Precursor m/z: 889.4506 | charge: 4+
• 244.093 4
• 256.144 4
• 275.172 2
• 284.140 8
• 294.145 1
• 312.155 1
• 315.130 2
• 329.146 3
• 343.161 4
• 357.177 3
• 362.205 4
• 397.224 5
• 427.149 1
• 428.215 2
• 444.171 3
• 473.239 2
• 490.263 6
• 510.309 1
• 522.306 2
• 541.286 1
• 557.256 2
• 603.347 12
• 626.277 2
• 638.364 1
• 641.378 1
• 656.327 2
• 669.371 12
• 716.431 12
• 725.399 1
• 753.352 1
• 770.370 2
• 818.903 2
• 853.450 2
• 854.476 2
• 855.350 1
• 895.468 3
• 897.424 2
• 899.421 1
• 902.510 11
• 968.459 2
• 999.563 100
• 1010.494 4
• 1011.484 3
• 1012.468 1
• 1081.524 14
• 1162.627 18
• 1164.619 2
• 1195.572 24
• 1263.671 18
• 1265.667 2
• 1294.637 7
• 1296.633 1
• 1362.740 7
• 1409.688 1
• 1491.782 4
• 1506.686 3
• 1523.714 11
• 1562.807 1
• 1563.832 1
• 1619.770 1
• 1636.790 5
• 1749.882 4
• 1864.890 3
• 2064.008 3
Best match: LASLHFPEDANVNDILDQAEVTYPWLLQSGAK
Confidence: secure
Could also be: none close
PTMs: none | Calculated mass: 3553.7729 Da | Error: +0.1 ppm | Share of listed intensity explained: 91% | Backbone bonds with an ion: 22 of 31 | Neutral mass: 3553.773 Da
Peak assignments: 275.172 -> y3, 362.205 -> y4, 490.263 -> y5, 603.347 -> y6, 716.431 -> y7, 902.510 -> y8, 999.563 -> y9, 1162.627 -> y10, 1263.671 -> y11, 1362.740 -> y12, 1491.782 -> y13, 1562.807 -> y14, 522.306 -> b5, 669.371 -> b6, 895.468 -> b8, 1010.494 -> b9, 1081.524 -> b10, 1195.572 -> b11, 1294.637 -> b12, 1523.714 -> b14, 1636.790 -> b15, 818.903 -> b15 2+, 1749.882 -> b16, 2064.008 -> b19, 473.239 -> y5-NH3, 1506.686 -> b14-NH3, 753.352 -> b14-H2O 2+, 1619.770 -> b15-NH3, 641.378 -> a6, 244.093 -> internal-DQ, 256.144 -> internal-PW-CO, 284.140 -> internal-PW, 315.130 -> internal-DQA, 329.146 -> internal-VND, 343.161 -> internal-NDI, 357.177 -> internal-LDQ, 397.224 -> internal-PWL, 428.215 -> internal-LDQA, 444.171 -> internal-DQAE, 510.309 -> internal-PWLL, 626.277 -> internal-PEDANV, 638.364 -> internal-PWLLQ, 725.399 -> internal-PWLLQS

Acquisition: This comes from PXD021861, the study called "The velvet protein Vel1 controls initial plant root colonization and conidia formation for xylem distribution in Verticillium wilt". Derived from Verticillium dahliae JR2. Conditions of this sample: strain: JR2; material: mycelium; medium: potato dextrose medium; time: 72 h growth; extract: GFP-Trap affinity pull-down. The proteins underwent trypsin digestion. MS instrument: Q Exactive HF. Multiply charged fragments may be listed at their singly charged m/z, since the data were charge-deconvoluted.